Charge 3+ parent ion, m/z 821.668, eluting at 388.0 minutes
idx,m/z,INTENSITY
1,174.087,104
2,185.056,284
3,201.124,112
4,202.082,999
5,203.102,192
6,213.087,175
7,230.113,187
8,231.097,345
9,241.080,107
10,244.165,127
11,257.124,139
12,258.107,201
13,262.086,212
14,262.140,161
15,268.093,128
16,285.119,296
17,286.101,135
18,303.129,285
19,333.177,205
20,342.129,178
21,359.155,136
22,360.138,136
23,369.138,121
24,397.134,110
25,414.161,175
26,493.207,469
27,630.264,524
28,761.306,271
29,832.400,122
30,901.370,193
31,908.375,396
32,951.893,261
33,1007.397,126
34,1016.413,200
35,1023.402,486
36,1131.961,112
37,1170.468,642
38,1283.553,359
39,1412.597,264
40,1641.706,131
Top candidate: SNTEETC[+57.0215]TQELFDFMHC[+57.0215]ADK
Posterior probability: 99%
PTMs: carbamidomethylation on C7 and carbamidomethylation on C17
Elemental formula: C101H151N27O39S3
Intensity explained: 88%
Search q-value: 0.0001
Protein match: Ubiquinol-cytochrome C reductase hinge domain-containing protein (TRIADDRAFT_63457, B3RIF7)
Neutral mass: 2461.982 Da
Residues the ladder does not order: S1-N2, T8-Q9, D19-K20
Matched peaks: a_2 (174.087), b_2-NH3 (185.056), b_2 (202.082), int TE-CO (203.102), int TE-H2O (213.087), int TQ (230.113), int TE (231.097), int QE (258.107), int TC[+57.0215] (262.086), y_2 (262.140), b_3-H2O (285.119), b_3-NH3 (286.101), b_3 (303.129), y_3 (333.177), int TEE-H2O (342.129), int TQE (359.155), int TEE (360.138), b_4-H2O (414.161), y_4 (493.207), y_5 (630.264), y_6 (761.306), y_14^2 (901.370), y_7 (908.375), y_15^2 (951.893), y_16^2 (1016.413), y_8 (1023.402), y_9 (1170.468), y_10 (1283.553), y_11 (1412.597), y_13 (1641.706)

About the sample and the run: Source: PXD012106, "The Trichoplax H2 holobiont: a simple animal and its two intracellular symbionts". The sample under study is from Trichoplax sp. H2. Sample details: material: whole animals. Protein cleavage by trypsin. The peptide ions were fragmented by HCD; the mass spectrometer was Q Exactive.